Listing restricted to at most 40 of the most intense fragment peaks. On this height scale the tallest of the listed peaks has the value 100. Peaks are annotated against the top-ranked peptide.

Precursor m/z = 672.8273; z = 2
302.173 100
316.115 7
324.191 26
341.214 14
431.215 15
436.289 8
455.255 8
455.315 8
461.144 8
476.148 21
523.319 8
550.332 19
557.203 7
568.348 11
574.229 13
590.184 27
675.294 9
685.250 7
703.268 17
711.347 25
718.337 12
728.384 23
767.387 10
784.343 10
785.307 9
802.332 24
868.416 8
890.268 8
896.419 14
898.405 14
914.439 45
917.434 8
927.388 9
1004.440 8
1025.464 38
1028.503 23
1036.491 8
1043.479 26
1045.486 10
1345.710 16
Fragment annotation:
302.173  y3
431.215  y4
1004.440  y9
341.214  b3
568.348  b5
728.384  b6
914.439  b8
1043.479  b9
324.191  b3-NH3
436.289  b4-H2O
550.332  b5-H2O
711.347  b6-NH3
767.387  b7-H2O
896.419  b8-H2O
1025.464  b9-H2O
316.115  internal GEE
461.144  internal NC[Carbamidomethyl]GE
476.148  internal C[Carbamidomethyl]GEE
Hits: {"QIVLNC[Carbamidomethyl]GEEPSV": "very likely"}
Modified residues: carbamidomethylation on C6
Elemental formula: C56H93N15O21S
Calculated monoisotopic mass: 1343.6391 Da
Matched intensity: 61%
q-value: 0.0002
Taxon: Escherichia coli
Neutral mass: 1343.640 Da
Cleavage: one end was not made by the enzyme

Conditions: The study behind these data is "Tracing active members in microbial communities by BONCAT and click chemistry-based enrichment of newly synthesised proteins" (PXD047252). The study covers Saccharomyces cerevisiae and Escherichia coli str. K-12 substr. W3110. Experimental condition: extract: newly synthesised protein eluate (amino acid-blocked streptavidin beads). Digest: trypsin. Spectra from Bruker Daltonics timsTOF series.